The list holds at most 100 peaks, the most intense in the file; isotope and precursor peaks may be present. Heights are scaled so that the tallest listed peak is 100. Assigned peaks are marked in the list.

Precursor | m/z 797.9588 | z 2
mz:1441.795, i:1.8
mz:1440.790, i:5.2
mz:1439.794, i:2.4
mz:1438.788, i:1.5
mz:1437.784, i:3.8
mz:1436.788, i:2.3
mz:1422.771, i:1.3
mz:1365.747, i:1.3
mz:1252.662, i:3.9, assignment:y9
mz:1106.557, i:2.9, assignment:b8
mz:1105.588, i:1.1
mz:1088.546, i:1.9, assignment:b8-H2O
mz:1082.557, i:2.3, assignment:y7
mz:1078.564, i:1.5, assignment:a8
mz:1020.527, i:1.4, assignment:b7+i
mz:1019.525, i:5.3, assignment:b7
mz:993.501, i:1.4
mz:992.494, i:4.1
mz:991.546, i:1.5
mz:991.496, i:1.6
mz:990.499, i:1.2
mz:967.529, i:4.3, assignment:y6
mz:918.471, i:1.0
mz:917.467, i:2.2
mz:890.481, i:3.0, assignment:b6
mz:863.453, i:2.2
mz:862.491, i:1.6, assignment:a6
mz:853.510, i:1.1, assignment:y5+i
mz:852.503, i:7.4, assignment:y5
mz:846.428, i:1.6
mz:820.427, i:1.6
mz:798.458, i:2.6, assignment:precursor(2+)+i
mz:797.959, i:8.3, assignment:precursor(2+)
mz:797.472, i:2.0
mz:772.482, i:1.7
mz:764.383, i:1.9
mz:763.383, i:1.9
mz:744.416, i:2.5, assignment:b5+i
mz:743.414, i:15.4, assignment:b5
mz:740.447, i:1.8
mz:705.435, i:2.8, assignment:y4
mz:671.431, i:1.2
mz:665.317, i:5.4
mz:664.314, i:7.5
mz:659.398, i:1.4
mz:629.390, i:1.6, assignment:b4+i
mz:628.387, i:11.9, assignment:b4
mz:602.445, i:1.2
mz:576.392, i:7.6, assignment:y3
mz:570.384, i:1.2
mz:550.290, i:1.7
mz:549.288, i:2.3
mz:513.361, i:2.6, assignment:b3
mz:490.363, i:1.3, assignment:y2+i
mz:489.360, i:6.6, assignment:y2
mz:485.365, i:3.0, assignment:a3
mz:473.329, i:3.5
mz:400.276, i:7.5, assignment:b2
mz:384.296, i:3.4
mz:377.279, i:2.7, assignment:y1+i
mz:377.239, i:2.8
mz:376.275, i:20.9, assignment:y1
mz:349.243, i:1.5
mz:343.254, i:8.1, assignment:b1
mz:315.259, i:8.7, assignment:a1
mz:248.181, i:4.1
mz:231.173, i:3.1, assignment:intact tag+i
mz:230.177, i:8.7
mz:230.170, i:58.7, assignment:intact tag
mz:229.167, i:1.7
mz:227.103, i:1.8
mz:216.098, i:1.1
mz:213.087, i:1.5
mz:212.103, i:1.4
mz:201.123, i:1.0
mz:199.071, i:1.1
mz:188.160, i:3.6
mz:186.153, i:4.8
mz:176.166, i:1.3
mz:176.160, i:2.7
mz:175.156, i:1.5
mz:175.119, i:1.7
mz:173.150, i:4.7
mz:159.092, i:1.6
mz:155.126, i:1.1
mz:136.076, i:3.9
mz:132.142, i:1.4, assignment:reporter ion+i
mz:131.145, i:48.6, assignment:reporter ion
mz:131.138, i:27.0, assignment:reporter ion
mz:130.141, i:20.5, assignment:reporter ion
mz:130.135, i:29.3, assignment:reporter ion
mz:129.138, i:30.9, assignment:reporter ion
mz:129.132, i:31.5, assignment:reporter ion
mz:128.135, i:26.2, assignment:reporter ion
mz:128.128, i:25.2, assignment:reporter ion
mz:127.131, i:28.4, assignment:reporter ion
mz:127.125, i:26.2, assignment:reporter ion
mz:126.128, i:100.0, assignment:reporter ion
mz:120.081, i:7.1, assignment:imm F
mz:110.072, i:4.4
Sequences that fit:
1. [TMT6plex]-LGLDDFESLK[TMT6plex]: 0.99
Mass error: +0.7 ppm; Cleavages seen: 9 of 9; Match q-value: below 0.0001; Protein match: Serine/threonine-protein kinase 38-like (STK38L, Q9Y2H1); Residues: 85-94; Measured neutral mass: 1593.903 Da

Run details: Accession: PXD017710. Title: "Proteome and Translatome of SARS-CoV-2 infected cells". The sample was taken from Homo sapiens. Sample conditions: run type: fraction series; material: cells; fraction: 4. Protein digestion was performed with trypsin. Instrument = Q Exactive HF; fragmentation = HCD.